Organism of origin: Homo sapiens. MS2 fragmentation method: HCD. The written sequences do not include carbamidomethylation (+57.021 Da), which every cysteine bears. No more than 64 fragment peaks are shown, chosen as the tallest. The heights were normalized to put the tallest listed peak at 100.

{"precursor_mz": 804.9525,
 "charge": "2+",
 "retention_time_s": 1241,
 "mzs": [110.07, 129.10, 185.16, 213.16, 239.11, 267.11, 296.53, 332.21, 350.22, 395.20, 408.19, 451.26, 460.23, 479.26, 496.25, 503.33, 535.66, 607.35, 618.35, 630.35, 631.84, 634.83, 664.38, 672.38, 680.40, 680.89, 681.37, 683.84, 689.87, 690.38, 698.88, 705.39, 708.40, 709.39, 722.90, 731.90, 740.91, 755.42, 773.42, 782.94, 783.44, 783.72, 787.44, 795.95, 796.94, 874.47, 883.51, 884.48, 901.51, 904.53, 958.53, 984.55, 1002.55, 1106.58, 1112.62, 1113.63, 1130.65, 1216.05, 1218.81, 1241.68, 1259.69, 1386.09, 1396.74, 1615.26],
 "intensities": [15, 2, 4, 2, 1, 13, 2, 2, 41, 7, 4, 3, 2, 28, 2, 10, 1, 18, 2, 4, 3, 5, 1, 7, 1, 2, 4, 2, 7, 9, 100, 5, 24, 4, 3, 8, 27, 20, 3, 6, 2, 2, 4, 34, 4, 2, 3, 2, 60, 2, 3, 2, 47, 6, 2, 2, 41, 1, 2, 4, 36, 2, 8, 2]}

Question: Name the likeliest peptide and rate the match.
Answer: VLHEKTPVSDRVTK
Reliability: confident
Alternatives: none found

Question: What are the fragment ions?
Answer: 698.88 (y12^2); 901.51 (y8); 1002.55 (y9); 1130.65 (y10); 350.22 (b3); 1259.69 (y11); 795.95 (precursor-18^2); 479.26 (b4); 708.40 (b6); 755.42 (y13^2); 607.35 (b5); 110.07 (imm H); 267.11 (int HE); 503.33 (y4); 1396.74 (y12); 731.90 (b13^2); 395.20 (int HEK); 689.87 (y12-18^2); 1106.58 (b10); 705.39 (y6); 185.16 (a2); 681.37 (b12^2); 787.44 (b7-18); 1241.68 (y11-18); 630.35 (y11^2); 451.26 (y8^2); 722.90 (b13-18^2); 631.84 (b11^2); 883.51 (y8-18); 1113.63 (y10-17); 984.55 (y9-18); 496.25 (int HEKT); 618.35 (y5); 129.10 (y1-18); 884.48 (y8-17); 904.53 (b8); 332.21 (b3-18); 213.16 (b2); 680.40 (a6)

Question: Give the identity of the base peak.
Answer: At m/z 698.88 the ion is y12^2, which denotes the last 12 residues (HEKTPVSDRVTK), charge 2+.

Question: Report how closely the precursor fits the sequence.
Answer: -5.6 ppm, based on a calculated m/z of 804.9570.

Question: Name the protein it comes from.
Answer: Albumin (ALB, P02768), residues 486 to 499.